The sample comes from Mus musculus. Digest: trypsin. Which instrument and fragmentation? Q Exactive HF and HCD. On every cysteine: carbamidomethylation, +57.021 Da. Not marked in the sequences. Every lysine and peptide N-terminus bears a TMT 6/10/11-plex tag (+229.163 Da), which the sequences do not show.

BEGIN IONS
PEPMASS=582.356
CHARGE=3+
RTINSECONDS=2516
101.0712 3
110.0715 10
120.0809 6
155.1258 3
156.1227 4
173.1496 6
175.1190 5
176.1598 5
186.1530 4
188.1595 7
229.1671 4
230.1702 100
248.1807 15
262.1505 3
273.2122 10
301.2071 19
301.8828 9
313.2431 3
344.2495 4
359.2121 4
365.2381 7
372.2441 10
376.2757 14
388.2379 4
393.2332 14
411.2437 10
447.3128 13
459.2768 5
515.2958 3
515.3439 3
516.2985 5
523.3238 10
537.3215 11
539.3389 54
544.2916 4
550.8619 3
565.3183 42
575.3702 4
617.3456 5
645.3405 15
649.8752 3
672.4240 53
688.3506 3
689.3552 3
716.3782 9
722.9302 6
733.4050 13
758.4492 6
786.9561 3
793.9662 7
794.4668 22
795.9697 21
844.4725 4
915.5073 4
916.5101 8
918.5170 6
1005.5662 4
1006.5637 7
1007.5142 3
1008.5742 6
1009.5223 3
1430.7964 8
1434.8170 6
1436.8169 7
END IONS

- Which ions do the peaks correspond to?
  230.1702 [tag ion] | 672.4240 [y4] | 301.2071 [b1] | 645.3405 [b5] | 376.2757 [y1] | 447.3128 [y2] | 537.3215 [b7^2] | 273.2122 [a1] | 372.2441 [b2] | 716.3782 [b6] | 722.9302 [y10^2] | 617.3456 [a5] | 516.2985 [b4] | 459.2768 [b3] | 344.2495 [a2] | 575.3702 [y3] | 101.0712 [immonium Q] | 550.8619 [y6^2] | 649.8752 [b9^2] | 515.3439 [y5^2]

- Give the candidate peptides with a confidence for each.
  AASGEAKPQAK
P(correct): 0.99
Other possibilities: nothing close

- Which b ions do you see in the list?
  b1, b2, b3, b4, b5, b6, b7 and b9.

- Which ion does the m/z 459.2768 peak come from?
  The peak at m/z 459.2768 belongs to b3, i.e. the first 3 residues (AAS), charge 1+.

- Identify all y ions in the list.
  y1, y2, y3, y4, y5, y6 and y10.

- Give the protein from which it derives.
  Histone H1.2 (H1-2, P15864), residues 111 to 121.